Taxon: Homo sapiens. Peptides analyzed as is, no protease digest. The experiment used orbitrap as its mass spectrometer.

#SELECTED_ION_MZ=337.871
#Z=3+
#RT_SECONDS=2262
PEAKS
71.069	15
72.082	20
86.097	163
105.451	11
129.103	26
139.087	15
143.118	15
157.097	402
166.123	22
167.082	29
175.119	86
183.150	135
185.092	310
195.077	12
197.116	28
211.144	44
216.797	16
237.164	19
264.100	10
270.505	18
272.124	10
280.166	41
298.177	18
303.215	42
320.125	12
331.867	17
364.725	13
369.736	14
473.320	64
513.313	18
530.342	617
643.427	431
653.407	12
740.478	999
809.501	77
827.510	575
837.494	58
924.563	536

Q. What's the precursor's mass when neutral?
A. The m/z less the proton mass (1.00728), all multiplied by 3, is 1010.591 Da.

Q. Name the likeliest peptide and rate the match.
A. SPSPLGGIKR
Match probability: 0.99
Competing matches: nothing close

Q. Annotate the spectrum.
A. {"y1": 175.12, "y2": 303.22, "y4": 473.32, "y4++": 237.16, "y5": 530.34, "y6": 643.43, "y7": 740.48, "y8": 827.51, "y9": 924.56, "b2": 185.09, "b3": 272.12, "y5-NH3": 513.31, "y8-H2O": 809.50, "b2-H2O": 167.08, "a2": 157.10, "precursor-H2O+++": 331.87, "int(PL-CO)": 183.15, "int(PL)": 211.14, "int(SPL-H2O)": 280.17, "int(SPL)": 298.18, "Imm-L/I": 86.10}

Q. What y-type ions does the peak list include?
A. y1, y2, y4, y5, y6, y7, y8 and y9.

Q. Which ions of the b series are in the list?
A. b2 and b3.